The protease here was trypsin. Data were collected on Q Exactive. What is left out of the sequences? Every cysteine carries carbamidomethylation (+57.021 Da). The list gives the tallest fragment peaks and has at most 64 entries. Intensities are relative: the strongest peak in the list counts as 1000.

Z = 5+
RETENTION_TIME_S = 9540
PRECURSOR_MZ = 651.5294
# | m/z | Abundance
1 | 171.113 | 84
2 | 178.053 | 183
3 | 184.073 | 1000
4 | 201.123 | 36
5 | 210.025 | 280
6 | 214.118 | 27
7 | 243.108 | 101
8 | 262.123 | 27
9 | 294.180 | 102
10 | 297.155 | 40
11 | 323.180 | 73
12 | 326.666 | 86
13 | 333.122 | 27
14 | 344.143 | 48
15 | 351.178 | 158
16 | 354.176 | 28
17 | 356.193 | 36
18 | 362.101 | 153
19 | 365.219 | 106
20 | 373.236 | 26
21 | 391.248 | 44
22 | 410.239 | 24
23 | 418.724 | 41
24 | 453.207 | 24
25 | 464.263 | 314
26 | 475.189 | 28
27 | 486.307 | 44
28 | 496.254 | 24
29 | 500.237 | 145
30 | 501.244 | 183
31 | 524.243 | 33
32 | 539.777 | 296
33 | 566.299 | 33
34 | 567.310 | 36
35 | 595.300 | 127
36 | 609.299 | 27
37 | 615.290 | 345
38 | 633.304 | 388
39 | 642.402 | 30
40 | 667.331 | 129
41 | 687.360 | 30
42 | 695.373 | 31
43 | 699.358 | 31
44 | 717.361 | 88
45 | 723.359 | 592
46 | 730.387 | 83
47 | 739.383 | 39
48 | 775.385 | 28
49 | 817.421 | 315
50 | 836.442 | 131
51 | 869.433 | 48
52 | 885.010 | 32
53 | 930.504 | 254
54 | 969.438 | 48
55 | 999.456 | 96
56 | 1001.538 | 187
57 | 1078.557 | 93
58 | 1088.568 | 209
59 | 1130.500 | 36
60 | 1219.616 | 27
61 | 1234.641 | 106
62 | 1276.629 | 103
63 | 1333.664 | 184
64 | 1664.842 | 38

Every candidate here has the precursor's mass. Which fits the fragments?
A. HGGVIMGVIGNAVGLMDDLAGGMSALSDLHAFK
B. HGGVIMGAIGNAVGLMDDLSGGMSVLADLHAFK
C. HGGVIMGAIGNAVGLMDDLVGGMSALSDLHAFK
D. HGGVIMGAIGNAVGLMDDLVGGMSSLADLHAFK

Select C (HGGVIMGAIGNAVGLMDDLVGGMSALSDLHAFK). Looking at matched b and y ions, we get 15 for A, 13 for B, 21 for C and 19 for D.

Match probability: 0.99
Fragment annotation:
* 723.359 = b8
* 817.421 = y7
* 464.263 = b5
* 539.777 = b12++
* 930.504 = y8
* 1088.568 = y10
* 1001.538 = y9
* 1333.664 = y13
* 351.178 = b4
* 362.101 = int MDD
* 836.442 = b9
* 667.331 = y13++
* 595.300 = b6
* 1234.641 = b14
* 365.219 = y3
* 1276.629 = y12
* 294.180 = y2
* 243.108 = int GNA
* 1078.557 = b12
* 326.666 = b7++
* 171.113 = int IG
* 730.387 = y6
* 323.180 = a4
* 344.143 = int DDL
* 418.724 = b9++
* 201.123 = int LS
* 356.193 = int AIGN
* 567.310 = a6
* 333.122 = int GGMS
* 1219.616 = y11
* 609.299 = b14-NH3++
* 214.118 = int GGV
* 453.207 = int SDLH